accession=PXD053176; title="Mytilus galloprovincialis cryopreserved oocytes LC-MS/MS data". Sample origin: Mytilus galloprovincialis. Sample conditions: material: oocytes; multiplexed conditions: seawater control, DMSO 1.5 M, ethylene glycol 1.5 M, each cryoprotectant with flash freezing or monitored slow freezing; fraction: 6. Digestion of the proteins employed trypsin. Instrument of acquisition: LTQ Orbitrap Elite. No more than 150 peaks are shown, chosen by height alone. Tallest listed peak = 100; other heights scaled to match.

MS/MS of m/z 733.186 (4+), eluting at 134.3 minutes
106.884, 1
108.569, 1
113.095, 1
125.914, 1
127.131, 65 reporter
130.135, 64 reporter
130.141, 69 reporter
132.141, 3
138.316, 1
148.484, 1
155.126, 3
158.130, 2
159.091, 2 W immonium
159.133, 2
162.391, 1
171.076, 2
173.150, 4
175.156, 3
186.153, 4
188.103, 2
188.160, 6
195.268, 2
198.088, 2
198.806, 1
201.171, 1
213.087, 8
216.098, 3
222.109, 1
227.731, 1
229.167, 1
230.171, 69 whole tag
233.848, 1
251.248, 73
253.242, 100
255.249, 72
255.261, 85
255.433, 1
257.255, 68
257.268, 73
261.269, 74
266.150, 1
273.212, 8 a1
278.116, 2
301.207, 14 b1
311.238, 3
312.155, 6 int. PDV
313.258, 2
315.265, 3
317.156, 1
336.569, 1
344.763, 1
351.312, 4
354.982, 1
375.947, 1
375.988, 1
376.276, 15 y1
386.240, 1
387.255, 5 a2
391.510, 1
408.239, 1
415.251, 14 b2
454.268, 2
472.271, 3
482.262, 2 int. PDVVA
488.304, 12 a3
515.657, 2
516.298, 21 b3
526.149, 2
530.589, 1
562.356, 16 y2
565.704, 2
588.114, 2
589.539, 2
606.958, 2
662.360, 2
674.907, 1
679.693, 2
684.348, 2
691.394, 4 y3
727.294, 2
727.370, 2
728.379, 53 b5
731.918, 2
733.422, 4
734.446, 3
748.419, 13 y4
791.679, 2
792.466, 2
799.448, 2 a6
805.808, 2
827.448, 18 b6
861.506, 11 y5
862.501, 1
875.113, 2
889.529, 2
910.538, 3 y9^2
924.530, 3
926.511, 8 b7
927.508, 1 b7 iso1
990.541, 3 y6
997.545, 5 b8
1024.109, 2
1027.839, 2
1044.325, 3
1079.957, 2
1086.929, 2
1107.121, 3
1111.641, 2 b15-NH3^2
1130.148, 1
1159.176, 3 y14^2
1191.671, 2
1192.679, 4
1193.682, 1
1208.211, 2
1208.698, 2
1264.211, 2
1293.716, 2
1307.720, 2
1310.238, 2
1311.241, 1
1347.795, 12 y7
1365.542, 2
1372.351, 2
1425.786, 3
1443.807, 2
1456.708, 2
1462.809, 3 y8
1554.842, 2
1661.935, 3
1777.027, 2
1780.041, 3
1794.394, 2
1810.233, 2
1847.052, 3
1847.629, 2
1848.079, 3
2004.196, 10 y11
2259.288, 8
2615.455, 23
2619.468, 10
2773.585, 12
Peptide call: (tmt)-ANTPDVVALK(tmt)DK(tmt)ELGEWK(tmt) 0.99
Modified residues: a TMT 6/10/11-plex tag on the N-terminus, a TMT 6/10/11-plex tag on K10, a TMT 6/10/11-plex tag on K12 and a TMT 6/10/11-plex tag on K18
Bond coverage: 17 of 17
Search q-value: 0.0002
Protein match: Cytochrome c oxidase subunit 4 (G5D8W4)
Location: 28-45
Neutral mass: 2928.715 Da
Order not shown by the fragments: none